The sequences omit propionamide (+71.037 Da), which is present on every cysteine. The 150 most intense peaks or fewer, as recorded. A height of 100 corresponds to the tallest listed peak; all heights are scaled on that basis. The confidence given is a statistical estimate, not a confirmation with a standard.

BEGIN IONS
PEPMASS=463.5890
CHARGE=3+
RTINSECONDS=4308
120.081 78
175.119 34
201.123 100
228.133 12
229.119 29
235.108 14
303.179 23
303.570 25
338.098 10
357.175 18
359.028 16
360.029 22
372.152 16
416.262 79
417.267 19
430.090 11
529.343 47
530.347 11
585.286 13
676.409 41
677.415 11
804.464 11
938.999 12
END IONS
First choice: DIINEQFLLQR [0.99]
Modified residues: none | Chemical formula: C62H101N17O19 | Calculated mass: 1387.7460 Da | Explained intensity: 83% | Backbone bonds with an ion: 7 of 10 | Source protein: Very long-chain specific acyl-CoA dehydrogenase, mitochondrial (ACADVL, P48818)
Fragment assignments: Imm-F = 120.081, y1 = 175.119, a2 = 201.123, int(IN) = 228.133, b2 = 229.119, y2 = 303.179, int(INE) = 357.175, int(NEQ) = 372.152, y3 = 416.262, y3 isotope = 417.267, y4 = 529.343, y4 isotope = 530.347, b5 = 585.286, y5 = 676.409, y5 isotope = 677.415, y6 = 804.464

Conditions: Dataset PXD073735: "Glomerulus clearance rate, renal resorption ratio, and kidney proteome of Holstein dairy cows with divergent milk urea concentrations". The sample under study is from Bos taurus. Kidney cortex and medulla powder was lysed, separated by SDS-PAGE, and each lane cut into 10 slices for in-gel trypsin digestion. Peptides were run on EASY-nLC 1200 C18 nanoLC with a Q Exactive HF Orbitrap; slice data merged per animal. Protein digestion was performed with trypsin. Tandem mass spectra were obtained on Q Exactive HF.